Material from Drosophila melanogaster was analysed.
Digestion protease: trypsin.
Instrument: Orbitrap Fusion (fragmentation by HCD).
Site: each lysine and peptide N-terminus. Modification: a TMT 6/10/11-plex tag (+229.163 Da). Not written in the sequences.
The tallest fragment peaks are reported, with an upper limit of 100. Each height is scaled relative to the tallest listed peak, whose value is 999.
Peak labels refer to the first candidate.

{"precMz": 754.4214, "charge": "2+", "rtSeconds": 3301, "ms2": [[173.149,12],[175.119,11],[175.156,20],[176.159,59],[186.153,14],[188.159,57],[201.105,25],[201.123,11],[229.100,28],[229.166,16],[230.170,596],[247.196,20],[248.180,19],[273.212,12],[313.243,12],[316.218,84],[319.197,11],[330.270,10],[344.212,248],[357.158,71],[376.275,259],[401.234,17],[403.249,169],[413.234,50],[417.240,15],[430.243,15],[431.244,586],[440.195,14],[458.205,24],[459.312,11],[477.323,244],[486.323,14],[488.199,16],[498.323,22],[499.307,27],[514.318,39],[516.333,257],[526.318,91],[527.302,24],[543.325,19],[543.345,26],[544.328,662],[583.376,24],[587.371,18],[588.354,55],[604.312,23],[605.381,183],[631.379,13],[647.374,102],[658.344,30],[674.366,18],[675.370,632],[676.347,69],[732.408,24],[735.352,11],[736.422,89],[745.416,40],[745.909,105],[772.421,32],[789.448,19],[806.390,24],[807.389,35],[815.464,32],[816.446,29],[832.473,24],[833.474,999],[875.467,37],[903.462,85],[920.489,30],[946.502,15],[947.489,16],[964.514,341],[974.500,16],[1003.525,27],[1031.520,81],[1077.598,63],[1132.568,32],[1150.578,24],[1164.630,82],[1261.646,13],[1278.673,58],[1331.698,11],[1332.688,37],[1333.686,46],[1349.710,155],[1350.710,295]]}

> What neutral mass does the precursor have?
1506.828 Da, i.e. (m/z − 1.00728) × 2.

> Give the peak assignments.
m/z 201.105: int. MP-CO
m/z 201.123: int. SI
m/z 229.100: int. MP
m/z 230.170: whole tag
m/z 316.218: a1
m/z 344.212: b1
m/z 357.158: int. PMQ
m/z 376.275: y1
m/z 403.249: a2
m/z 413.234: b2-H2O
m/z 417.240: y5^2
m/z 431.244: b2
m/z 458.205: int. PMQT
m/z 459.312: y2-H2O
m/z 477.323: y2
m/z 488.199: int. MPMQ
m/z 516.333: a3
m/z 526.318: b3-H2O
m/z 527.302: b3-NH3
m/z 544.328: b3
m/z 587.371: y3-H2O
m/z 588.354: y3-NH3
m/z 605.381: y3
m/z 647.374: a4
m/z 658.344: b4-NH3
m/z 675.370: b4
m/z 736.422: y4
m/z 745.416: prec-H2O^2
m/z 745.909: prec-NH3^2
m/z 772.421: b5
m/z 815.464: y5-H2O
m/z 816.446: y5-NH3
m/z 833.474: y5
m/z 875.467: a6
m/z 903.462: b6
m/z 946.502: y6-H2O
m/z 947.489: y6-NH3
m/z 964.514: y6
m/z 1003.525: a7
m/z 1031.520: b7
m/z 1077.598: y7
m/z 1132.568: b8
m/z 1164.630: y8

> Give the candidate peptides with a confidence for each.
1. NSIMPMQTK [0.99]

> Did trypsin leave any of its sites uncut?
Missed sites: 0.

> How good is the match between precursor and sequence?
The error is -1.4 ppm, given a calculated m/z of 754.4225.

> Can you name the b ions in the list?
b1, b2, b3, b4, b5, b6, b7 and b8.

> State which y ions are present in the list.
y1, y2, y3, y4, y5, y6, y7 and y8.